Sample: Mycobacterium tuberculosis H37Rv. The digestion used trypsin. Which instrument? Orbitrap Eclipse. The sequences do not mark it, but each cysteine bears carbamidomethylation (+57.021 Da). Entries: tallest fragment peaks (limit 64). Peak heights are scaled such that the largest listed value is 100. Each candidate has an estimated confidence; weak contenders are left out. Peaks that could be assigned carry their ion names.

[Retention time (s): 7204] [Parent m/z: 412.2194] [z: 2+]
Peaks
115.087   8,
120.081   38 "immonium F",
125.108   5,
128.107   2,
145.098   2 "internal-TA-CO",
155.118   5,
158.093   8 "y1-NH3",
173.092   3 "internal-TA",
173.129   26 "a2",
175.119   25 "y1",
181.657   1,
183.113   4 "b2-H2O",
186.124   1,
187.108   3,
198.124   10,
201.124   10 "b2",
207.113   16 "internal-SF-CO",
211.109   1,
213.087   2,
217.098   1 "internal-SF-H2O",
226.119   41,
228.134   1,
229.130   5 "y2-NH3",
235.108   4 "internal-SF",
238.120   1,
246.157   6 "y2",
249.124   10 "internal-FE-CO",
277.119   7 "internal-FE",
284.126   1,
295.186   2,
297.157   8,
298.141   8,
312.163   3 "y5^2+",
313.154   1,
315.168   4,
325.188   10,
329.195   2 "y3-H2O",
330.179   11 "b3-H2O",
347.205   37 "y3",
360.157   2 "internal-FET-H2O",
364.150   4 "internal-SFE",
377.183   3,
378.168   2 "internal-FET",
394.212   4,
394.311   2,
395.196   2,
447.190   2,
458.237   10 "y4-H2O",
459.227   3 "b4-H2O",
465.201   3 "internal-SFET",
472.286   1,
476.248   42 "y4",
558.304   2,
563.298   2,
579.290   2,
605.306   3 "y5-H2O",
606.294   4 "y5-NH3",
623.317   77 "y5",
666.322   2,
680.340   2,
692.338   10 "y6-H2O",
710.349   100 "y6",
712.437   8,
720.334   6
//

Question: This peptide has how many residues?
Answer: Residues: 7.

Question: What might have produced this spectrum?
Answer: {"LSFETAR": "99%"}

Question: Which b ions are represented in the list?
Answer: b2.

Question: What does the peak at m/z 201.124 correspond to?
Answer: The ion b2 accounts for m/z 201.124: the first 2 residues (LS), charge 1+.

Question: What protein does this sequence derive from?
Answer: Hydroxymycolate synthase MmaA4 (mmaA4, Q79FX8), residues 193 to 199.

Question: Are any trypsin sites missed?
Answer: No.